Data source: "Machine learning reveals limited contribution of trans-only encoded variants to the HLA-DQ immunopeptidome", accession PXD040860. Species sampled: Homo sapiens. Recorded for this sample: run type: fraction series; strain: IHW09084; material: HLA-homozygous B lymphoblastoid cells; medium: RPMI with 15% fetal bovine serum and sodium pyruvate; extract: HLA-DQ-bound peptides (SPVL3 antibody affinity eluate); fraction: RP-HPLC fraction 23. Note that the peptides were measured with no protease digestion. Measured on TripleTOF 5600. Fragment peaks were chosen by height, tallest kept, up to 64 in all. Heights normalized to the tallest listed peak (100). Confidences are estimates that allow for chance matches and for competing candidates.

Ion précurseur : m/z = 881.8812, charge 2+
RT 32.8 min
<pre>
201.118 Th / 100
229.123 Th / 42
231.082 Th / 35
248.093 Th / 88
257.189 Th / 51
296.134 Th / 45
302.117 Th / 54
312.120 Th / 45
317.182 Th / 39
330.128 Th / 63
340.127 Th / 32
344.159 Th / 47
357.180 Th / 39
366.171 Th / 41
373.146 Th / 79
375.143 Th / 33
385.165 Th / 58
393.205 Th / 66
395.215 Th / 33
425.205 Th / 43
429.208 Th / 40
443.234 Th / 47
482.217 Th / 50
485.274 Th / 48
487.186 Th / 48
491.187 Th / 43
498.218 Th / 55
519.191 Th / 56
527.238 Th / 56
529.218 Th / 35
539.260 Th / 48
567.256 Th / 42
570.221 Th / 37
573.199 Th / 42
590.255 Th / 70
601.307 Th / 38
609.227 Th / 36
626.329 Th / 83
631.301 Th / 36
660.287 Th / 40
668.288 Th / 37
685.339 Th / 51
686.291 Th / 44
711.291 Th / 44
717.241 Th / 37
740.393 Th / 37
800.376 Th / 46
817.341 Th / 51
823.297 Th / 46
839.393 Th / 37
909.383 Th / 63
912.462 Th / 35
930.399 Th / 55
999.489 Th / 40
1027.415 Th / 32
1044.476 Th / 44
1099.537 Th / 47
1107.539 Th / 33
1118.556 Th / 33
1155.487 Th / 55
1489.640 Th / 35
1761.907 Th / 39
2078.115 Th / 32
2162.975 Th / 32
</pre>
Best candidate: EAELQDMINEVDADGN
Estimated probability: 90%
Other possibilities: none found
Molecular formula: C70H111N19O32S
Calculated monoisotopic mass: 1761.7363 Da
Precursor mass error: +6.5 ppm
Taxon: Homo sapiens
Observed mass: 1761.748 Da
Fragment matches: b3 +EAE = 330.128; b6 +LQD = 686.291; b7 +M = 817.341; b9 +IN = 1044.476; b3-18 = 312.120; b4-18 = 425.205; b6-18 = 668.288; b10-18 = 1155.487